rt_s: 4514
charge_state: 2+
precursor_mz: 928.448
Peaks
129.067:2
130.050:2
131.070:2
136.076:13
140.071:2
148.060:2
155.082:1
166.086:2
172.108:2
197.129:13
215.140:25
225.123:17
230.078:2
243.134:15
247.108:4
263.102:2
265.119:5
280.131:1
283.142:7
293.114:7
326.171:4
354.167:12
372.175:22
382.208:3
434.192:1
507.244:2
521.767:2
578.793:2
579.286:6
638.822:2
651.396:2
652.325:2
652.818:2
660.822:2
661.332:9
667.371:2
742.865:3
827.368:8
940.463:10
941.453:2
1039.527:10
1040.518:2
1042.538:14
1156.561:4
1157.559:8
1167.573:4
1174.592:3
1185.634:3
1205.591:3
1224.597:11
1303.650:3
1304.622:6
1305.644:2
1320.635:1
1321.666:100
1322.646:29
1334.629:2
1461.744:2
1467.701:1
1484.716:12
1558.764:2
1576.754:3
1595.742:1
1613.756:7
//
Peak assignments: 166.086 y1 +F | 280.131 y2 +N | 827.368 y6 | 940.463 y7 +L | 1039.527 y8 +V | 1167.573 y9 +Q | 1224.597 y10 +G | 1321.666 y11 +P | 661.332 y11++ | 1484.716 y12 +Y | 742.865 y12++ | 1613.756 y13 +E | 243.134 b2 +EI | 372.175 b3 +E | 1185.634 b10 | 1461.744 b12 +FE | 1576.754 b13 +D | 263.102 y2-NH3 | 1303.650 y11-H2O | 1304.622 y11-NH3 | 652.325 y11-H2O++ | 652.818 y11-NH3++ | 1467.701 y12-NH3 | 1595.742 y13-H2O | 225.123 b2-H2O | 354.167 b3-H2O | 1558.764 b13-H2O | 215.140 a2 | 155.082 internal PG | 230.078 internal DN | 265.119 internal EY-CO | 283.142 internal PGQ | 293.114 internal EY | 382.208 internal PGQV | 651.396 internal PGQVLR | 136.076 imm Y
Peptide matches:
1. EIEYPGQVLRFEDNF | 0.99
Chemical formula: C85H122N20O27; Calculated mass: 1854.8788 Da; Intensity explained: 74%; Bonds covered: 12 of 14; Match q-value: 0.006; Stretches of unproven order: E1-I2, F11-E12

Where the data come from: Organism of origin: Arabidopsis thaliana. Experimental condition: material: Leaf; genotype: wild type; treatment: salicylic acid. The digest was prepared with trypsin. The mass spectrometer used for acquisition was Q Exactive HF.